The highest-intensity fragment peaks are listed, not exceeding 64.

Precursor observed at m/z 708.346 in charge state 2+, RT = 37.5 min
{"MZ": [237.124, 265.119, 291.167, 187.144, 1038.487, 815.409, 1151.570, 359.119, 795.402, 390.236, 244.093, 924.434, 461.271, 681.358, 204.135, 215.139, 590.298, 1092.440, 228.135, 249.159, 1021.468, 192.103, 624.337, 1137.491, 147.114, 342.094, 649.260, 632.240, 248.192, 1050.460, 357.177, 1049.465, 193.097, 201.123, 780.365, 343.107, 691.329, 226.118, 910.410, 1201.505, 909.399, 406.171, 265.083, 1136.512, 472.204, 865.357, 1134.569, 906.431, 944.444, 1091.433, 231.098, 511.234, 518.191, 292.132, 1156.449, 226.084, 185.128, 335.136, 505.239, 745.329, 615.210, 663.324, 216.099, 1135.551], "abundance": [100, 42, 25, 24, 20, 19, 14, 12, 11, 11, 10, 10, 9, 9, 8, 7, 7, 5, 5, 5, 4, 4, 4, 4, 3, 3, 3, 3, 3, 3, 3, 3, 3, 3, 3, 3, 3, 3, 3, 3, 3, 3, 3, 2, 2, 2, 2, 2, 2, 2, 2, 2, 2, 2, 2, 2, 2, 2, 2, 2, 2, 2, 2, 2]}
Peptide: TYLNENGYAVSGK (secure)
Calculated monoisotopic mass: 1414.6729 Da; Explained intensity: 62%; Measured neutral mass: 1414.677 Da
Labelled peaks: 147.114: y1, 204.135: y2, 216.099: int(NE-CO), 226.084: int(NE-H2O), 228.135: int(LN), 237.124: a2, 244.093: int(NE), 265.119: b2, 291.167: y3, 292.132: int(GYA), 335.136: int(NGY), 357.177: int(LNE), 390.236: y4, 406.171: int(NGYA), 461.271: y5, 511.234: y10-NH3++, 624.337: y6, 681.358: y7, 795.402: y8, 906.431: y9-H2O, 1021.468: y10-NH3, 1038.487: y10, 1151.570: y11

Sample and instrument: The sample is from Homo sapiens. For digestion, trypsin was used. Fragmentation was carried out by HCD, with Q Exactive Plus as the instrument.